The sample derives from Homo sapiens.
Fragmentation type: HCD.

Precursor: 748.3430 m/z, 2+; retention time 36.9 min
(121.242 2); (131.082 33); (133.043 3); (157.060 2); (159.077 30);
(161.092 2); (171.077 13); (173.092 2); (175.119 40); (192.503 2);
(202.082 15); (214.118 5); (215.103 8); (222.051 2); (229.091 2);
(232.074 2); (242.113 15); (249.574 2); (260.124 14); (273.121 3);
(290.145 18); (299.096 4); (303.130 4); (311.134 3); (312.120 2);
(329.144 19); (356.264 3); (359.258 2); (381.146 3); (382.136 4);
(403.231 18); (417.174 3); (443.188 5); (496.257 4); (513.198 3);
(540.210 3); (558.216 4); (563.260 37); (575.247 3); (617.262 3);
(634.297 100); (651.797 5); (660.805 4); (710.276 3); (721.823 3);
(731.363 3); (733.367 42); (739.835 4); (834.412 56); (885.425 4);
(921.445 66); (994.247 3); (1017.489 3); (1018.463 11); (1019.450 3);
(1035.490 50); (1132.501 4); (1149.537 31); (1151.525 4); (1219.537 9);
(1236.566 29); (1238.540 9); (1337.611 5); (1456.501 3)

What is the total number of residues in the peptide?
Peptide length = 14 residues.

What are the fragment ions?
131.082  a2
133.043  imm C(cam)
159.077  b2
173.092  internal AT
175.119  y1
202.082  internal SN
229.091  internal NN
232.074  internal AC(+57.02)
242.113  b3-H2O
260.124  b3
273.121  y2-NH3
290.145  y2
303.130  internal TSN
329.144  b4-H2O
403.231  y3
417.174  internal TSNN
443.188  b5-H2O
558.216  b6-NH3
563.260  y4
575.247  b6
634.297  y5
733.367  y6
739.835  precursor-NH3++
834.412  y7
921.445  y8
1018.463  y9-NH3
1035.490  y9
1132.501  y10-NH3
1149.537  y10
1219.537  y11-NH3
1236.566  y11
1337.611  y12

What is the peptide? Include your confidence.
SATSNNSTVAC(+57.02)IDR (prob. 99%)

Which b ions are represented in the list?
b2, b3 and b6.

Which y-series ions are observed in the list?
y1, y2, y3, y4, y5, y6, y7, y8, y9, y10, y11 and y12.